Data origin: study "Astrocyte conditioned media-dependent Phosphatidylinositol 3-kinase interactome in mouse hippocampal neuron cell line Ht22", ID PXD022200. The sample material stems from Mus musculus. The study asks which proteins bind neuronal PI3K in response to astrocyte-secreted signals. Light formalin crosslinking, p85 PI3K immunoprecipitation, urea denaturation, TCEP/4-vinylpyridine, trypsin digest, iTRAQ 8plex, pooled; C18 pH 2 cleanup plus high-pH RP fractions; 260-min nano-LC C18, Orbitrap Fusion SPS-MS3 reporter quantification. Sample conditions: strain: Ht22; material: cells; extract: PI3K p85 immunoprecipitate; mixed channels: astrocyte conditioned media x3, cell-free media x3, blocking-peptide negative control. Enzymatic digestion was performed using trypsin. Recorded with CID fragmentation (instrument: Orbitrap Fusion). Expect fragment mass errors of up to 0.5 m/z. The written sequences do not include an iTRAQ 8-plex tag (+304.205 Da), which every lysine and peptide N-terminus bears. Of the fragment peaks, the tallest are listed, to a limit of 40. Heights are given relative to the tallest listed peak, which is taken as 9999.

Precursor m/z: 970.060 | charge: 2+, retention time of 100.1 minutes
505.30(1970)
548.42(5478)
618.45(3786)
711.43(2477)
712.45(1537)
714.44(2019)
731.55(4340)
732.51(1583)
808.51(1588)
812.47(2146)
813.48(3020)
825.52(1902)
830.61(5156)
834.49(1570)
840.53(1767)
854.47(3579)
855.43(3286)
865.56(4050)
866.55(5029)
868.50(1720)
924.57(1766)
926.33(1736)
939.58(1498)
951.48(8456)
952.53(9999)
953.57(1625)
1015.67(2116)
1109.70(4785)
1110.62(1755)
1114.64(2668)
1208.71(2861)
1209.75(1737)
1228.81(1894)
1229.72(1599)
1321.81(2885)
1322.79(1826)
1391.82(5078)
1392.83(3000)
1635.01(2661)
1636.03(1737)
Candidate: EAIIVGQVNYPK
Chance of being right: 90%
Modified residues: only the fixed ones
Chemical formula: C75[13C]14H147N21[15N]2O24
Bond coverage: 8 of 11
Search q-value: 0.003
Measured neutral mass: 1938.105 Da
Order taken from the database: E1-A2, G6-Q7, P11-K12
Peak labels: 505.30 = b2+; 548.42 = y2+; 618.45 = b3+; 711.43 = y3+; 714.44 = b4-NH3+; 731.55 = b4+; 732.51 = b4+ isotope; 808.51 = y4-NH3+; 812.47 = b5-H2O+; 825.52 = y4+; 830.61 = b5+; 924.57 = y5+; 1015.67 = b7+; 1109.70 = y7+; 1110.62 = y7+ isotope; 1114.64 = b8+; 1208.71 = y8+; 1209.75 = y8+ isotope; 1228.81 = b9+; 1229.72 = b9+ isotope; 1321.81 = y9+; 1322.79 = y9+ isotope; 1391.82 = b10+; 1392.83 = b10+ isotope